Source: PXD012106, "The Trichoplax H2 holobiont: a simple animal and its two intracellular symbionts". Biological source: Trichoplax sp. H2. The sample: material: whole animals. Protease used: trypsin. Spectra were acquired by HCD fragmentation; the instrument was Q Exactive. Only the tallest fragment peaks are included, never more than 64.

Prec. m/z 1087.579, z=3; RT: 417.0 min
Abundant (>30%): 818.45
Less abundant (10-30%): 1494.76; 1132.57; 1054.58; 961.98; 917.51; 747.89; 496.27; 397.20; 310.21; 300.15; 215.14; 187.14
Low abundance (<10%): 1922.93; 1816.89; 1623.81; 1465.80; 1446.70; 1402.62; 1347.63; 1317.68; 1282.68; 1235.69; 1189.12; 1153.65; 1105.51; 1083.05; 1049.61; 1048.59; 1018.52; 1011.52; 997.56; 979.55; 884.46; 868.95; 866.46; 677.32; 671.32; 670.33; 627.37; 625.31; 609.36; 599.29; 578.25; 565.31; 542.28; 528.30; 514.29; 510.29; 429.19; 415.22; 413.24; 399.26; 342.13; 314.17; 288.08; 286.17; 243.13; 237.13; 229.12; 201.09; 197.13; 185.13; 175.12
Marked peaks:
y(1) 175.12
y(4) 565.31
y(7) 818.45
y(8) 917.51
y(9) 1054.58
y(10) 1153.65
y(11) 1282.68
y(13) 1494.76
y(13)(2+) 747.89
y(14) 1623.81
y(15)(2+) 868.95
y(17) 1922.93
y(17)(2+) 961.98
y(18)(2+) 1018.52
y(19)(2+) 1083.05
y(20)(2+) 1132.57
y(21)(2+) 1189.12
y(23)(2+) 1317.68
b(2) 215.14
b(4) 399.26
b(5) 528.30
b(6) 627.37
b(8) 884.46
b(9) 997.56
b(2)-H2O 197.13
b(3)-H2O 310.21
b(5)-H2O 510.29
b(6)-H2O 609.36
b(8)-H2O 866.46
b(9)-H2O 979.55
a(2) 187.14
int IA 185.13
int AE 201.09
int EV 229.12
int VH 237.13
int EI 243.13
int TIA 286.17
int AEV 300.15
int IAE 314.17
int EPD 342.13
int TIAE 415.22
int AEVE 429.19
int PDEVH 578.25
int PDEVHV 677.32
Likeliest peptide: ITIAEVEQLVEIGELEPDEVHVPGVYVQR
Reliability: 0.90
Modified residues: none
Formula: C146H234N36O48
Monoisotopic mass: 3259.6976 Da
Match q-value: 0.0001
Source protein: Succinyl-CoA:3-ketoacid-coenzyme A transferase (TRIADDRAFT_64132, B3S3N3)
Measured neutral mass: 3259.715 Da
Order taken from the database: I1-T2, I3-A4, E7-Q8, G13-E14, P17-D18, P23-V25, Y26-Q28